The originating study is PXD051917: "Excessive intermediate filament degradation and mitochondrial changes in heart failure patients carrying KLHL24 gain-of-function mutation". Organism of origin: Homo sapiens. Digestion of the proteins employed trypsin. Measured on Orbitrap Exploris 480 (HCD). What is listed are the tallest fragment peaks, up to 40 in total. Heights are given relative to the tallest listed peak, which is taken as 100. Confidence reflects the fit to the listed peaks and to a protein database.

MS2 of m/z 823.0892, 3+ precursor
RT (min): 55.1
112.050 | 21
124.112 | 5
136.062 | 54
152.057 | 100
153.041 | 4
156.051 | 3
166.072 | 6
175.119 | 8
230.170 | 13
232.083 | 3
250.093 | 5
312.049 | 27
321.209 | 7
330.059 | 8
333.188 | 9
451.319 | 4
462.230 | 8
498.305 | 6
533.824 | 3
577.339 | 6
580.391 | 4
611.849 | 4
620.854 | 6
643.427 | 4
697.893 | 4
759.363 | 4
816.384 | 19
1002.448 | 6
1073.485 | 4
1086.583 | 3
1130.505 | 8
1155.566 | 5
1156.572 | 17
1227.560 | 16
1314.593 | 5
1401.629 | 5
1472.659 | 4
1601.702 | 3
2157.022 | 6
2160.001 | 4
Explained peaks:
y1 +R	175.12
y3 +GT	333.19
y4 +E	462.23
y7 +PAE	759.36
y8 +G	816.38
y10 +GE	1002.45
y11 +A	1073.49
y12 +G	1130.51
y13 +P	1227.56
y14 +S	1314.59
y15 +S	1401.63
y16 +A	1472.66
y17 +E	1601.70
b3++ +[TMTpro]-K[TMTpro]EE	498.31
b4++ +A	533.82
b5++ +S	577.34
b6++ +S	620.85
b8++ +PG	697.89
b6-H2O++	611.85
Putative peptide: [TMTpro]-K[TMTpro]EEASSPGAGEGPAEEGTR (99%)
Modifications: a TMTpro tag on the N-terminus and a TMTpro tag on K1
Formula: C90[13C]14H169N25[15N]4O39
Monoisotopic mass: 2466.2484 Da
Share of listed intensity explained: 30%
Backbone bonds with an ion: 13 of 18
Protein match: Protein FAM83H (FAM83H, Q6ZRV2)
Position in protein: 1142-1160
Residues the ladder does not order: K1-E2, G10-E11, P13-E15, G17-T18